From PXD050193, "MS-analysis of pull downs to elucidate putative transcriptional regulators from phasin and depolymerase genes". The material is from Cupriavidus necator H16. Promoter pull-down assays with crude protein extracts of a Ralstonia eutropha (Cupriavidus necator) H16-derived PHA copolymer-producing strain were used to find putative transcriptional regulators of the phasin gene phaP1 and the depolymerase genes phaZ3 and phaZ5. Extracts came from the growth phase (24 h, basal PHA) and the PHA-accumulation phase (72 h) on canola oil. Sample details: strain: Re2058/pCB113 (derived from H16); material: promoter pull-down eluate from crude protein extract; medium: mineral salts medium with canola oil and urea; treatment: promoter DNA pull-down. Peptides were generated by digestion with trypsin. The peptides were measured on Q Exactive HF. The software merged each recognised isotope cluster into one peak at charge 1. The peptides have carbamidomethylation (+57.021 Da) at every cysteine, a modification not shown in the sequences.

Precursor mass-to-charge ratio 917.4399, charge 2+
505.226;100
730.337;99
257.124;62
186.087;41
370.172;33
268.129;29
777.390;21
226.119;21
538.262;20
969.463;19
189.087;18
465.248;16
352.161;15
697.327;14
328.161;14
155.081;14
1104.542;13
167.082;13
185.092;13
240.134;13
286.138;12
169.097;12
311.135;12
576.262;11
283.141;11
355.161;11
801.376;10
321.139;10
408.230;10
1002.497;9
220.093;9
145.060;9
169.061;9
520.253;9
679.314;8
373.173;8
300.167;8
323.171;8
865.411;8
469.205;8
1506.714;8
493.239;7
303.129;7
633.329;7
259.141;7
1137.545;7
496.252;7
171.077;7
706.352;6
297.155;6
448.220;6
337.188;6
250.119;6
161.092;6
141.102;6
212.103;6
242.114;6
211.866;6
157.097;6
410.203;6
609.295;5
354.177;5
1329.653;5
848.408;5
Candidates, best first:
1) GQAAPGSQPAPAAPGAPSTSGG	firm
Mods: none; Formula: C76H120N24O29; Monoisotopic mass: 1832.8653 Da; Share of listed intensity explained: 82%; Backbone bonds with an ion: 11 of 21; Protein's organism: Cupriavidus necator; Neutral mass: 1832.865 Da; Order not shown by the fragments: G1-Q2, P5-Q8, P9-A10, P11-A12, P14-G15, P17-S18, S20-G22
Interpreted peaks: 220.093 [y_3], 321.139 [y_4], 505.226 [y_6], 576.262 [y_7], 730.337 [y_9], 801.376 [y_10], 969.463 [y_12], 1137.545 [y_14], 1506.714 [y_18], 186.087 [b_2], 257.124 [b_3], 328.161 [b_4], 697.327 [b_8], 865.411 [b_10], 1104.542 [b_13], 1329.653 [b_16], 303.129 [y_4-18], 169.061 [b_2-17], 311.135 [b_4-17], 679.314 [b_8-18], 300.167 [a_4], 141.102 [int. AP-28], 145.060 [int. GS], 155.081 [int. PG], 157.097 [int. PS-28], 161.092 [int. ST-28], 167.082 [int. PS-18], 169.097 [int. AP], 171.077 [int. ST-18], 185.092 [int. PS], 189.087 [int. ST], 226.119 [int. QP], 240.134 [int. AAP], 242.114 [int. PGS], 268.129 [int. PST-18], 286.138 [int. PST], 297.155 [int. QPA], 323.171 [int. PGAP], 337.188 [int. PAPA], 370.172 [int. PGSQ], 373.173 [int. PSTS], 410.203 [int. PGAPS], 465.248 [int. PAAPGA], 538.262 [int. PGSQPA]